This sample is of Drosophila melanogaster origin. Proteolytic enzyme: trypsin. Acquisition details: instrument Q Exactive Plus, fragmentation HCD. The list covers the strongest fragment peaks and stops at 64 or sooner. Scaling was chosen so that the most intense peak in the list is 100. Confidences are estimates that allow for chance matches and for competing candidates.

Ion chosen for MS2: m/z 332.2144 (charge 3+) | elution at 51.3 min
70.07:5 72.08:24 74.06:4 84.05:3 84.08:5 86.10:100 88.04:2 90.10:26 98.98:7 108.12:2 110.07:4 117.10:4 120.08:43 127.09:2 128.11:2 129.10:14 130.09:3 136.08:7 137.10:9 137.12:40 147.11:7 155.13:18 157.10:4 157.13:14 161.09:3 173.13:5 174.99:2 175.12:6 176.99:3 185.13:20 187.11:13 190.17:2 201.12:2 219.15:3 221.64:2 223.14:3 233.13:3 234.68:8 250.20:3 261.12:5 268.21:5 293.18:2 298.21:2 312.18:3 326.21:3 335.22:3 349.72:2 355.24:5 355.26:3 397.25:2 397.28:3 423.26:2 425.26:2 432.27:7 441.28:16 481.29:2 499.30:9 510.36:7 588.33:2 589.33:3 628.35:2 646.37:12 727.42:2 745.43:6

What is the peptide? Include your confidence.
IK(+8)VFGSSIK(+8) (prob. 0.99)

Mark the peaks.
72.08 = imm V, 86.10 = imm L/I, 120.08 = imm F, 137.12 = y(1)-H2O, 155.13 = y(1), 173.13 = internal-SI-CO, 201.12 = internal-SI, 221.64 = y(4)^2+, 250.20 = b(2), 268.21 = y(2), 326.21 = prec-H2O^3+, 355.24 = y(3), 432.27 = y(8)-H2O^2+, 441.28 = y(8)^2+, 481.29 = y(5)-H2O, 499.30 = y(5), 628.35 = y(6)-H2O, 646.37 = y(6), 727.42 = b(7), 745.43 = y(7)

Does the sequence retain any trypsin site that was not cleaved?
No.

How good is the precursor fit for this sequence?
The m/z should be 332.2137 in theory, so the error is +2.0 ppm.

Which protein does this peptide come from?
T-complex protein 1 subunit beta (CCT2, Q9W392), residues 249 to 257.